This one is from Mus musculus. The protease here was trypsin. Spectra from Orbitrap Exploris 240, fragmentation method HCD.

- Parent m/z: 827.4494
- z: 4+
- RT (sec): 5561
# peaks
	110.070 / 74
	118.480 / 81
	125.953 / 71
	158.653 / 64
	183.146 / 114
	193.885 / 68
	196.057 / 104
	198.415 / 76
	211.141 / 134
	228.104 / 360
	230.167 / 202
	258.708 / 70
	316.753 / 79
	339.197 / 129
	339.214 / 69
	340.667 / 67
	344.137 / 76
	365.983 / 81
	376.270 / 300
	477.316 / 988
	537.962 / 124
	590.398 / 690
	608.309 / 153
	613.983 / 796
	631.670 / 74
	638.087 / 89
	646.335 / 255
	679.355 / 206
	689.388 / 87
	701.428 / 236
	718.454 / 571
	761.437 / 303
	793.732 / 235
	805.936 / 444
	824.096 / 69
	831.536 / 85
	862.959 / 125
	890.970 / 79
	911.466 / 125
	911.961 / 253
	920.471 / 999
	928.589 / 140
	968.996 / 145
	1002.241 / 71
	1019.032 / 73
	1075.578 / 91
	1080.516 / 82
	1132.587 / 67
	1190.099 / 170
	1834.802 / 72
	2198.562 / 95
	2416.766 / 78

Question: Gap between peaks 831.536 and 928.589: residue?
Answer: Measured gap 97.053 versus residue mass 97.053: a match to proline (P).

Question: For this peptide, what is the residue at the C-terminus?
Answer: Residue: lysine (K).

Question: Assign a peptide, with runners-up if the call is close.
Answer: {"(+229.16)-RLFDK(+229.16)ETFDNDPVLDDPLQITK(+229.16)": "very strong, 99%"}

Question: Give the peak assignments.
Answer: 376.27 = y1 | 477.32 = y2 | 590.40 = y3 | 718.45 = y4 | 831.54 = y5 | 928.59 = y6 | 761.44 = b4 | 805.94 = b9++ | 862.96 = b10++ | 920.47 = b11++ | 613.98 = b11+++ | 969.00 = b12++ | 646.34 = b12+++ | 679.36 = b13+++ | 1132.59 = b15++ | 1190.10 = b16++ | 793.73 = b16+++ | 701.43 = y4-NH3 | 911.47 = b11-H2O++ | 911.96 = b11-NH3++ | 183.15 = int(PL-CO) | 211.14 = int(PL) | 339.20 = int(PLQ) | 344.14 = int(LDD) | 230.17 = cleaved tag

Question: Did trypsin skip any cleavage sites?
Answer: The peptide has 2, after R1 and K5.

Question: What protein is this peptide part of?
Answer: TBC1 domain family member 8B (Tbc1d8b, A3KGB4), residues 254 to 275.

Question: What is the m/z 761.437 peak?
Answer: The peak at m/z 761.437 is b4: the first 4 residues (RLFD), charge 1+.